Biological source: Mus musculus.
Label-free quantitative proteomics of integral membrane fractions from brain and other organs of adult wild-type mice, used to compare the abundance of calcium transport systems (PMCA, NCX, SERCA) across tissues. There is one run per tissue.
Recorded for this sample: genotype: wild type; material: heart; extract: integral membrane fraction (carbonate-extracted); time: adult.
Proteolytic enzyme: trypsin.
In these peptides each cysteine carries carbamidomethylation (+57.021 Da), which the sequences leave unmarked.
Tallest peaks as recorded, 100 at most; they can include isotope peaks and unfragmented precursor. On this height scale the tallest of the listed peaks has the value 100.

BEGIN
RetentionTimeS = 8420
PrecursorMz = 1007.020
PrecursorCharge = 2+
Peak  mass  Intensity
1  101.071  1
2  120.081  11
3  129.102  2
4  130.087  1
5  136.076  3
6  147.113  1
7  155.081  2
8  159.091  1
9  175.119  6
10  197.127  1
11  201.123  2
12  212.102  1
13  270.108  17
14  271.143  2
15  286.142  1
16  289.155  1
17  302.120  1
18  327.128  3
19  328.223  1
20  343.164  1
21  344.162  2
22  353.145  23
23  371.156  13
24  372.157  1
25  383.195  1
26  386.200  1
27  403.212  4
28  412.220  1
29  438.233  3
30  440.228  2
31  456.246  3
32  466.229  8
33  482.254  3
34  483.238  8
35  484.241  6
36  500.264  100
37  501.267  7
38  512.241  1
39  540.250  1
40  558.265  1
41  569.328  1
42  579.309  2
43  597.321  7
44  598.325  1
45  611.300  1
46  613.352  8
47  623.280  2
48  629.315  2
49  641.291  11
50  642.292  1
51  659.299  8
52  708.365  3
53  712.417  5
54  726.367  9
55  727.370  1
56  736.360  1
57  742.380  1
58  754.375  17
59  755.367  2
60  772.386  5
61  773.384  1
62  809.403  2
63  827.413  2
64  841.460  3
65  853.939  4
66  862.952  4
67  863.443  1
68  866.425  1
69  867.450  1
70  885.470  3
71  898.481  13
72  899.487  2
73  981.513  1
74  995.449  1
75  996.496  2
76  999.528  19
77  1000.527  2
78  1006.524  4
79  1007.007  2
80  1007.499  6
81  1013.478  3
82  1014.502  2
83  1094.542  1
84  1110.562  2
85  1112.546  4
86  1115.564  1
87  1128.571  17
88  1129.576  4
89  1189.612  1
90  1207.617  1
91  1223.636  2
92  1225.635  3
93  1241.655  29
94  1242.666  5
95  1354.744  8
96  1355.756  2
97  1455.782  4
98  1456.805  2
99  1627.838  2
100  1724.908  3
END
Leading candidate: [Formyl]-IFPGDTILETGEVIPPMR
Probability: 85%
Alternative assignments: nothing close
PTMs: formylation on the N-terminus
Formula: C91H145N21O28S
Calculated mass: 2012.0289 Da
Intensity explained: 74%
Bonds covered: 14 of 17
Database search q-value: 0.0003
Protein's organism: Mus musculus
Order not shown by the fragments: I1-F2, G4-D5, P16-M17
Identified fragments:
| m/z | ion |
|---|---|
| 175.119 | y1 +R |
| 403.212 | y3 +PM |
| 500.264 | y4 +P |
| 613.352 | y5 +I |
| 712.417 | y6 +V |
| 841.460 | y7 +E |
| 898.481 | y8 +G |
| 999.528 | y9 +T |
| 1128.571 | y10 +E |
| 1241.655 | y11 +L |
| 1354.744 | y12 +I |
| 1455.782 | y13 +T |
| 1627.838 | y15 +GD |
| 862.952 | y16++ +P |
| 289.155 | b2 +[Formyl]-IF |
| 659.299 | b6 |
| 772.386 | b7 +I |
| 885.470 | b8 +L |
| 1115.564 | b10 +ET |
| 482.254 | y4-H2O |
| 483.238 | y4-NH3 |
| 981.513 | y9-H2O |
| 1110.562 | y10-H2O |
| 1223.636 | y11-H2O |
| 853.939 | y16-H2O++ |
| 271.143 | b2-H2O |
| 540.250 | b5-H2O |
| 641.291 | b6-H2O |
| 754.375 | b7-H2O |
| 996.496 | b9-H2O |
| 155.081 | internal PG |
| 270.108 | internal PGD |
| 286.142 | internal GEV |
| 328.223 | internal TIL |
| 371.156 | internal PGDT |
| 484.241 | internal PGDTI |
| 597.321 | internal PGDTIL |
| 120.081 | immonium F |
| 372.157 | internal PGDT M+1 |
| 501.267 | y4 M+1 |
| 598.325 | internal PGDTIL M+1 |
| 642.292 | b6-H2O M+1 |
| 773.384 | b7 M+1 |
| 899.487 | y8 M+1 |
| 1000.527 | y9 M+1 |
| 1129.576 | y10 M+1 |
| 1242.666 | y11 M+1 |
| 1355.756 | y12 M+1 |